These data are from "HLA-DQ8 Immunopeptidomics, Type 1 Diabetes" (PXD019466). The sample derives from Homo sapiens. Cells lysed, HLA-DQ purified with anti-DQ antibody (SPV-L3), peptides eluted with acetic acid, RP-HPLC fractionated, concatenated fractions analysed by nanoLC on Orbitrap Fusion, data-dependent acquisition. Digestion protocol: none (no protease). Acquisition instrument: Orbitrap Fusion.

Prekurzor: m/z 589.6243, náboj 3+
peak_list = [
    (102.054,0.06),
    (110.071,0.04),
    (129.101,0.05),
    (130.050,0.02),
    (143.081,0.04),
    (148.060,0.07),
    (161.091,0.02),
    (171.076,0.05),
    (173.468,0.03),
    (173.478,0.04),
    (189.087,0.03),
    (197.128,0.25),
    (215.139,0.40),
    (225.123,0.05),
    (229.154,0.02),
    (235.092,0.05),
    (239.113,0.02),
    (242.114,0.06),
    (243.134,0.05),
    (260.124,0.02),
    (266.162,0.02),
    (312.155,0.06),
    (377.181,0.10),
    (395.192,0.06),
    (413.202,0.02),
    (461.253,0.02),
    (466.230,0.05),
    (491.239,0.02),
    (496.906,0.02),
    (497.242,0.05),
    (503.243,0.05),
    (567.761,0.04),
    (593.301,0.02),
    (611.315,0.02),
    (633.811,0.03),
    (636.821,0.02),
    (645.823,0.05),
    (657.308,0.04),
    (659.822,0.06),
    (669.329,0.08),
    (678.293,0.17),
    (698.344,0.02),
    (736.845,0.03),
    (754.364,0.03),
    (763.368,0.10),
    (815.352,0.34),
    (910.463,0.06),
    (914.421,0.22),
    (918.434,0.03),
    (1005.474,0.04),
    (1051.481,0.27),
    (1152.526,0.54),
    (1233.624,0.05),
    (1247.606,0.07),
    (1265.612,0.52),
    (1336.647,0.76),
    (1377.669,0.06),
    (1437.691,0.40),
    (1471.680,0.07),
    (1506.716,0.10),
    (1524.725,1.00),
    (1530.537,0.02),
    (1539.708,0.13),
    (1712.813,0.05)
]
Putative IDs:
1. ELSTAITHVHKEEGSE | secure
Precursor mass error: +1.6 ppm | Bonds covered: 11 of 15 | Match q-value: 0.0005 | Measured neutral mass: 1765.851 Da | Stretches of unproven order: E1-L2, K11-G14
Labelled peaks:
y1: 148.060
y2: 235.092
y6: 678.293
y7: 815.352
y8: 914.421
y9: 1051.481
y10: 1152.526
y11: 1265.612
y12: 1336.647
y13: 1437.691
y14: 1524.725
b2: 243.134
y1-H2O: 130.050
y10-H2O²⁺: 567.761
y11-H2O: 1247.606
y12-H2O²⁺: 659.822
y14-H2O: 1506.716
b2-H2O: 225.123
b3-H2O: 312.155
b4-H2O: 413.202
a1: 102.054
a2: 215.139
ST-CO internal: 161.091
ST-H2O internal: 171.076
ST internal: 189.087
TH internal: 239.113
STA-H2O internal: 242.114
STA internal: 260.124
HK internal: 266.162
imm. H: 110.071